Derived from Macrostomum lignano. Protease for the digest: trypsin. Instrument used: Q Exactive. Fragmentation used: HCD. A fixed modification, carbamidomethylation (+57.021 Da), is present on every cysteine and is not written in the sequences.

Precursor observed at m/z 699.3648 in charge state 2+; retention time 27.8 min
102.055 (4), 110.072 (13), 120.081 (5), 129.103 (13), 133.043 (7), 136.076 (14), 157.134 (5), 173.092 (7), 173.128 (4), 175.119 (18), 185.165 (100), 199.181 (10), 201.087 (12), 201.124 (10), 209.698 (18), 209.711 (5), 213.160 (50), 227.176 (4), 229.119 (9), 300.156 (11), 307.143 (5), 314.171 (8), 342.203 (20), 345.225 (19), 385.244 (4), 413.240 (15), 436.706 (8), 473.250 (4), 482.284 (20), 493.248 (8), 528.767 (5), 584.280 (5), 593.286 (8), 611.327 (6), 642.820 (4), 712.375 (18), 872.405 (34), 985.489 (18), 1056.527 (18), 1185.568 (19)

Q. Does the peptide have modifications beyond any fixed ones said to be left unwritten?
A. None.

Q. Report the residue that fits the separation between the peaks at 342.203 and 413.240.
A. The two peaks differ by 71.037; this matches alanine (A), residue mass 71.037.

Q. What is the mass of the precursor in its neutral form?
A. The value is 1396.715 Da, the product of (m/z − 1.00728) and 2.

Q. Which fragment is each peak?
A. 175.119 y1; 345.225 y3; 482.284 y4; 611.327 y5; 712.375 y6; 872.405 y7; 436.706 y7++; 985.489 y8; 493.248 y8++; 1056.527 y9; 528.767 y9++; 1185.568 y10; 593.286 y10++; 642.820 y11++; 213.160 b2; 342.203 b3; 413.240 b4; 584.280 y10-H2O++; 185.165 a2; 385.244 a4; 173.092 EA-CO internal; 201.087 EA internal; 201.124 VE-CO internal; 229.119 VE internal; 300.156 VEA internal; 314.171 EAL internal; 102.055 imm(E); 110.072 imm(H); 133.043 imm(C(cam))

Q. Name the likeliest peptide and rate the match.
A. LVEALCTEHGIR, 99%

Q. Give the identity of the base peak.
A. It is a2 at m/z 185.165: the first 2 residues (LV), charge 1+, minus CO.

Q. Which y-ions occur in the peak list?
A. y1, y3, y4, y5, y6, y7, y8, y9, y10 and y11.

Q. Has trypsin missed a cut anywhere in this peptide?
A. Zero missed sites.